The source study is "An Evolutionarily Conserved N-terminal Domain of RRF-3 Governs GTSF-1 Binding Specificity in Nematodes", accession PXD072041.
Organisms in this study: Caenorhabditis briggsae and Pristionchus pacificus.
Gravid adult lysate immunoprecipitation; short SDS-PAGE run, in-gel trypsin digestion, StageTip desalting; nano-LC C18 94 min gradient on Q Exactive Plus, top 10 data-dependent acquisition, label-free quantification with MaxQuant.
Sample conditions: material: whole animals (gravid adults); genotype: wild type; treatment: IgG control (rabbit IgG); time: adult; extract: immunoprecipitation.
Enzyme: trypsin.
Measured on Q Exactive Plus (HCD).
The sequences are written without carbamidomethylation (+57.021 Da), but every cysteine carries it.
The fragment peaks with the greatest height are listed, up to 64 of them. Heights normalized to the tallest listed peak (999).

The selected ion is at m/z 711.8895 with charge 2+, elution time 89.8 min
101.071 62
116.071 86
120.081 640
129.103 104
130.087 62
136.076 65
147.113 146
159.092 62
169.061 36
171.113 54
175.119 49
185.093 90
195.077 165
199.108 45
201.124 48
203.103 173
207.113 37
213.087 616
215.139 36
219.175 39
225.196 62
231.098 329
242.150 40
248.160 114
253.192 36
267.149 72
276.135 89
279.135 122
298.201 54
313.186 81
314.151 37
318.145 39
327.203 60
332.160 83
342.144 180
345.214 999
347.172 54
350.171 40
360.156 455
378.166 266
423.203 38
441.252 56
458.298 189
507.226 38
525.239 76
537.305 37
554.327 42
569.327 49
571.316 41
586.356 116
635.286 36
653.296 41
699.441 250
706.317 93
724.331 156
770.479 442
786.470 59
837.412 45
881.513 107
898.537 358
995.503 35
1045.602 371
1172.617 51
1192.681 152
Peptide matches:
1. [+42.0106]-TSFFQALQIPTK [fairly high, 85%]
PTMs: acetylation on the N-terminus
Chemical formula: C67H103N15O19
Precursor error: +6.3 ppm
Bond coverage: 10 of 11
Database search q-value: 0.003
Observed mass: 1421.764 Da
Identified fragments: y1+ (147.113); y2+ (248.160); y3+ (345.214); y4+ (458.298); y5+ (586.356); y6+ (699.441); y7+ (770.479); y8+ (898.537); y9+ (1045.602); y10+ (1192.681); b2+ (231.098); b3+ (378.166); b4+ (525.239); b5+ (653.296); b6+ (724.331); b7+ (837.412); y1-H2O+ (129.103); y1-NH3+ (130.087); y3-H2O+ (327.203); y5-NH3+ (569.327); y8-NH3+ (881.513); b2-H2O+ (213.087); b3-H2O+ (360.156); b4-H2O+ (507.226); b5-H2O+ (635.286); b6-H2O+ (706.317); a1+ (116.071); a2+ (203.103); a3+ (350.171); PT-CO internal (171.113); PT internal (199.108); LQ internal (242.150); FQ internal (276.135); QAL internal (313.186); FQA internal (347.172); FFQ internal (423.203); Q immonium (101.071); F immonium (120.081)